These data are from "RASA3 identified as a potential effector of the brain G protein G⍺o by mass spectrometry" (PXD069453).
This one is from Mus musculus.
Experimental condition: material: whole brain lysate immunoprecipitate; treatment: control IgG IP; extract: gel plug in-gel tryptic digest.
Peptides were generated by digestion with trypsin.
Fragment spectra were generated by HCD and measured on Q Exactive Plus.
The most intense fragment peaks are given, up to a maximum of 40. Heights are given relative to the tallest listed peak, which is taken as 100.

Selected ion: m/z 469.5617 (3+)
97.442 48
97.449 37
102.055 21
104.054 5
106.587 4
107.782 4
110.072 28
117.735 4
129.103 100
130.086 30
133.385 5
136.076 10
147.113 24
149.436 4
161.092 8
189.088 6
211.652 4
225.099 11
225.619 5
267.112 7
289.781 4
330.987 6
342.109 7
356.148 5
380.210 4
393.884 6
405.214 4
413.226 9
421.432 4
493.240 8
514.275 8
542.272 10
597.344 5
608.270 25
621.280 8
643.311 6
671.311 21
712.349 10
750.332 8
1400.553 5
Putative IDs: {"RQQEEKDSQMK": "confident, 99%"}
Error: +0.9 ppm
Intensity explained: 51%
Bonds covered: 6 of 10
From protein: RAS protein activator like 2 (Rasal2, E9PW37)
Position in protein: 1188-1198
Protein's organism: Mus musculus
Order not fixed by the main ion series: R1-Q3, S8-M10
Peak assignments:
97.442 48 ?
97.449 37 ?
102.055 21 E immonium
104.054 5 M immonium
106.587 4 ?
107.782 4 ?
110.072 28 ?
117.735 4 ?
129.103 100 y1-H2O
130.086 30 y1-NH3
133.385 5 ?
136.076 10 ?
147.113 24 y1
149.436 4 ?
161.092 8 ?
189.088 6 ?
211.652 4 ?
225.099 11 ?
225.619 5 ?
267.112 7 ?
289.781 4 ?
330.987 6 ?
342.109 7 ?
356.148 5 ?
380.210 4 ?
393.884 6 ?
405.214 4 ?
413.226 9 b3
421.432 4 ?
493.240 8 y4
514.275 8 a4
542.272 10 b4
597.344 5 ?
608.270 25 y5
621.280 8 ?
643.311 6 a5
671.311 21 b5
712.349 10 ?
750.332 8 ?
1400.553 5 ?